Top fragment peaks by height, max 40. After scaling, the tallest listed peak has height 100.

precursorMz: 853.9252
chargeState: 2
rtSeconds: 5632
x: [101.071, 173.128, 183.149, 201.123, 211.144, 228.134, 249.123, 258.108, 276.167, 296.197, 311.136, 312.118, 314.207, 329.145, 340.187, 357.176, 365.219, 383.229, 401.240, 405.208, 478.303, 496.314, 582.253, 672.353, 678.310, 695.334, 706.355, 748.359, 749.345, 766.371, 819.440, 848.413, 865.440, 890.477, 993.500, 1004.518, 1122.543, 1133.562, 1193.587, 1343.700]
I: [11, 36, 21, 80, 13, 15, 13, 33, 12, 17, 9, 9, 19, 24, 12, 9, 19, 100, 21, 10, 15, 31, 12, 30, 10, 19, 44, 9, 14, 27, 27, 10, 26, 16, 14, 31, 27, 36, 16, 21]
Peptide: EFSPIENAIGMIETR
Estimated confidence: very high
PTMs: none; Precursor error: +0.8 ppm; Matched intensity: 28%; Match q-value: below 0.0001; Order taken from the database: E1-S3, P4-I5, G10-I12, T14-R15
Marked peaks: y2 = 276.167, y3 = 405.208, y6 = 706.355, y7 = 819.440, y8 = 890.477, y9 = 1004.518, y10 = 1133.562, y12 = 1343.700, y12 2+ = 672.353, a2 = 249.123, PIE internal = 340.187, IEN internal = 357.176

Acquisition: The sample under study is from Marchantia polymorpha. The sample: run type: fraction series; material: thallus with rhizoids; pooled conditions: Tak-1, Tak-2, Mpfer-1, Mpmri-1; extract: strong cation exchange fractionation; fraction: SCX fraction 8. For digestion, trypsin was used. MS2 spectra: HCD, acquired on Q Exactive Plus.